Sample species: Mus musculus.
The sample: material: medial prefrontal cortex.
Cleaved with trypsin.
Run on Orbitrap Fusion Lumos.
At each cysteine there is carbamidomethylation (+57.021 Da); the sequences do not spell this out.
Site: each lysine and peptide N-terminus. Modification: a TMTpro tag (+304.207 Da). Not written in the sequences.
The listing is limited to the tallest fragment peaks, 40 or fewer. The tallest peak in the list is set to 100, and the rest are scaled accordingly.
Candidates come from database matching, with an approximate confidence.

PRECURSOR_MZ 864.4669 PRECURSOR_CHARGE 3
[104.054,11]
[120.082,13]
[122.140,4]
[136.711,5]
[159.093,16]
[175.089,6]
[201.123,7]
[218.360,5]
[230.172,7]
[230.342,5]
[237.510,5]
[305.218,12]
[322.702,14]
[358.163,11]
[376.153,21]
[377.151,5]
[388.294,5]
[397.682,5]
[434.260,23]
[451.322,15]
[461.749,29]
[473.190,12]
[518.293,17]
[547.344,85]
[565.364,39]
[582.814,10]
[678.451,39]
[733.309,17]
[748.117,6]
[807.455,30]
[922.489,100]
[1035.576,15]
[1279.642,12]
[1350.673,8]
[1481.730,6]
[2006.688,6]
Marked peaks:
mz,ion
104.054,immonium M
120.082,immonium F
159.093,immonium W
305.218,intact tag
358.163,int DLE
376.153,int PYD
434.260,b1
451.322,y1
473.190,int DLED
547.344,b2
565.364,y2
678.451,y3
733.309,int PYDLED
807.455,b4
922.489,b5
1035.576,b6
1279.642,b8
1350.673,b9
1481.730,b10
Proposed sequence: ELPYDLEDAMVFWINK 99%
PTMs: only the fixed ones
Calculated monoisotopic mass: 2590.3638 Da
Intensity explained: 77%
Taxon: Mus musculus
Neutral mass: 2590.379 Da